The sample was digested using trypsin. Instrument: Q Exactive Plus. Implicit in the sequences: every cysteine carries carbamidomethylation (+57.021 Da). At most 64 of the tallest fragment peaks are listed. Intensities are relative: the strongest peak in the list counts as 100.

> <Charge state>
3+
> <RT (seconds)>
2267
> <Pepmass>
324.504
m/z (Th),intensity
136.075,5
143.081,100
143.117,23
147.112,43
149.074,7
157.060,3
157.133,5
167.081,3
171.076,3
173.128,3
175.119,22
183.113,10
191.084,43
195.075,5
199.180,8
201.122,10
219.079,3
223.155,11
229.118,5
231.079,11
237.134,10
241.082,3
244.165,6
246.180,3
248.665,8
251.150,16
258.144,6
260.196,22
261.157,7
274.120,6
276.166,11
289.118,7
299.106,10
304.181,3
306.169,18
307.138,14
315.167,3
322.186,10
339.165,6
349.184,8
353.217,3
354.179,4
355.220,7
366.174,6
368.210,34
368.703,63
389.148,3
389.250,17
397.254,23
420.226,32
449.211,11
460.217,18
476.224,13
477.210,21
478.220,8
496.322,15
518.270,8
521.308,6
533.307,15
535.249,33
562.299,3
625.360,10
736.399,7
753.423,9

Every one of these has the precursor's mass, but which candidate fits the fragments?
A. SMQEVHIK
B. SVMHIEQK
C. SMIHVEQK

A = SMQEVHIK. The matched b and y ions number 8 for A, 1 for B and 3 for C.

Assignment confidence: almost certain, 99%
Ions assigned: 147.112 y1, 191.084 a2, 219.079 b2, 248.665 y4^2+, 260.196 y2, 304.181 y5-18^2+, 366.174 internal EVH, 368.210 y6-18^2+, 368.703 y6-17^2+, 389.148 internal MQE, 397.254 y3, 496.322 y4, 625.360 y5, 736.399 y6-17, 753.423 y6